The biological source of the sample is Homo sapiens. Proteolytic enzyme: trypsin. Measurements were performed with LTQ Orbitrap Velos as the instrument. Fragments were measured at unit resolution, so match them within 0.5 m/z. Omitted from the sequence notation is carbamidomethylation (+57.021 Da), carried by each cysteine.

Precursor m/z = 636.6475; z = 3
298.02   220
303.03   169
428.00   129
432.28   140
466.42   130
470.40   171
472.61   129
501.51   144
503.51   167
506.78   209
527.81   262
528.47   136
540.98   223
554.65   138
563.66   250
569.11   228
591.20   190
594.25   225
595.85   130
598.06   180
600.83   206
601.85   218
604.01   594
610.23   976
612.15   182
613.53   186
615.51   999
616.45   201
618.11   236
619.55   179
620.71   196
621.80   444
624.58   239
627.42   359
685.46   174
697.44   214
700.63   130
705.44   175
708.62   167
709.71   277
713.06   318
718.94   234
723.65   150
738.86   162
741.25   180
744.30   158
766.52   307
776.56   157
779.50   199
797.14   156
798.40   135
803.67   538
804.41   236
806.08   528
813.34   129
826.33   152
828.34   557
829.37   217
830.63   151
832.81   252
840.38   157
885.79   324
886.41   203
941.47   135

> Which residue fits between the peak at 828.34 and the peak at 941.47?
They sit 113.13 apart, and that matches leucine or isoleucine (L/I) (residue mass 113.08).

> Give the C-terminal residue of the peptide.
Residue: arginine (R).

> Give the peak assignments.
303.03: y2, 432.28: y3, 569.11: y4, 741.25: y6, 828.34: y7, 941.47: y8, 527.81: y9^2, 713.06: y12^2, 806.08: y13^2, 885.79: y14^2, 298.02: b2, 612.15: b4, 540.98: b8^2, 738.86: b12^2, 803.67: b13^2, 594.25: b4-H2O, 829.37: y7 M+1

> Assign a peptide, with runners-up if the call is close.
HCWKLEILSGDHEQR
ID confidence: very strong

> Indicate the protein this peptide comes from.
La-related protein 7 (LARP7, Q4G0J3), residues 517 to 531.

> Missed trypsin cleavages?
1 in total, after K4.

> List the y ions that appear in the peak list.
y2, y3, y4, y6, y7, y8, y9, y12, y13 and y14.